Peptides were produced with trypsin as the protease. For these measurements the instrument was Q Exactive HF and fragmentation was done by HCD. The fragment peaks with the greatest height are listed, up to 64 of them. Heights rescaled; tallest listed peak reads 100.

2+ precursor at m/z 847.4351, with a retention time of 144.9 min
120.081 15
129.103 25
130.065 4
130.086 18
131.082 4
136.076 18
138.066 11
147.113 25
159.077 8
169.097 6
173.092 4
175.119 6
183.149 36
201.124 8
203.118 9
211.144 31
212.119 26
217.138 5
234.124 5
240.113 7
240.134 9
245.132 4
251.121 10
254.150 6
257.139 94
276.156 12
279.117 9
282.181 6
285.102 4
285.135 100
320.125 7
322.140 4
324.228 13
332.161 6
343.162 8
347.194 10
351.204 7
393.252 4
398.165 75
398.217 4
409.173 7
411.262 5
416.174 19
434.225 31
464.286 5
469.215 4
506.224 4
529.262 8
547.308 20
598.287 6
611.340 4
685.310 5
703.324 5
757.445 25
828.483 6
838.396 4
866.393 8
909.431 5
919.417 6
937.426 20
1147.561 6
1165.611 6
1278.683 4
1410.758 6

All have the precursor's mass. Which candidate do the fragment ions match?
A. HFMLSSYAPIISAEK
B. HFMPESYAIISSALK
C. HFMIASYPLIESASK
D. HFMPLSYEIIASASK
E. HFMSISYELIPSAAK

Result: A, HFMLSSYAPIISAEK.

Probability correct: 0.99
Ion assignments:
120.081: immonium F
129.103: y1-H2O
130.086: y1-NH3
131.082: internal SA-CO
136.076: immonium Y
147.113: y1
159.077: internal SA
169.097: internal AP
183.149: internal PI-CO
201.124: internal LS
211.144: internal PI
217.138: internal ML-CO
245.132: internal ML
251.121: internal FM-CO
257.139: a2
276.156: y2
279.117: internal FM
282.181: internal API
285.135: b2
322.140: internal SYA
324.228: internal PII
332.161: internal MLS
347.194: y3
398.165: b3-H2O
409.173: internal SSYA
411.262: internal PIIS
416.174: b3
434.225: y4
469.215: b8^2
529.262: b4
547.308: y5
598.287: b5-H2O
611.340: internal PIISAE
685.310: b6-H2O
703.324: b6
757.445: y7
828.483: y8
838.396: a7
866.393: b7
909.431: a8
919.417: b8-H2O
937.426: b8
1147.561: b10
1165.611: y11
1278.683: y12